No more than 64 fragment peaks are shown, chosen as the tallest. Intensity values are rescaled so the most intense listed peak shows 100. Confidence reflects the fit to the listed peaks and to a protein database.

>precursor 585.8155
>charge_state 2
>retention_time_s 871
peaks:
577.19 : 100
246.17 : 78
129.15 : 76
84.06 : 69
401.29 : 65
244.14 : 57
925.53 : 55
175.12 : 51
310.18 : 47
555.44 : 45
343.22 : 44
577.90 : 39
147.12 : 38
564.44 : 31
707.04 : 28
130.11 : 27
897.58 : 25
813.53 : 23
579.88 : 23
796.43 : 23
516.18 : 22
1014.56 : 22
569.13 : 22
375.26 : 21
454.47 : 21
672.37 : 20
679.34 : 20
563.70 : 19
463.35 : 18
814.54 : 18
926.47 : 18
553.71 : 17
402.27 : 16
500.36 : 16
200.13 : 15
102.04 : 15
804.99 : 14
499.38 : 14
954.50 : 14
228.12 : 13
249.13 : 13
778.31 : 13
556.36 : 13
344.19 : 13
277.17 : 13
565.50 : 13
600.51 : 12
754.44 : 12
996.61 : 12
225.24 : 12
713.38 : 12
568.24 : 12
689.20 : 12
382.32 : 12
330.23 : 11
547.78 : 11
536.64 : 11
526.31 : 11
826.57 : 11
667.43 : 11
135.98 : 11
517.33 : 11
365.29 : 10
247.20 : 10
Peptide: RLQTPAEEAR
ID confidence: 99%
Mods: none | Error: +1.0 ppm | Intensity explained: 33% | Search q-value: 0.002 | Source protein: G protein gamma domain-containing protein (TGME49_252880, S8FDT0) | Position in protein: 455-464 | Protein's organism: Toxoplasma gondii | Neutral mass: 1169.616 Da | Order not shown by the fragments: L2-T4, P5-A6
Annotated peaks: prec-H2O++ 577.19; y2 246.17; a1 129.15; b8 925.53; y1 175.12; b7 796.43; y9 1014.56; y3 375.26; y6 672.37; b8 isotope 926.47; b4 499.38; y2-H2O 228.12; b9 996.61; b6 667.43

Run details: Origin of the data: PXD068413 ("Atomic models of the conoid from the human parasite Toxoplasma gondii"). The sample analysed here came from Toxoplasma gondii. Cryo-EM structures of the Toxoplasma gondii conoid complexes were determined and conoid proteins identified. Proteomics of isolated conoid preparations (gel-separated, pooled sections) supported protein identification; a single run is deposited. The peptides come from proteins digested with trypsin. Acquisition was done on Orbitrap Eclipse. Fragments were measured at unit resolution, so match them within 0.5 m/z.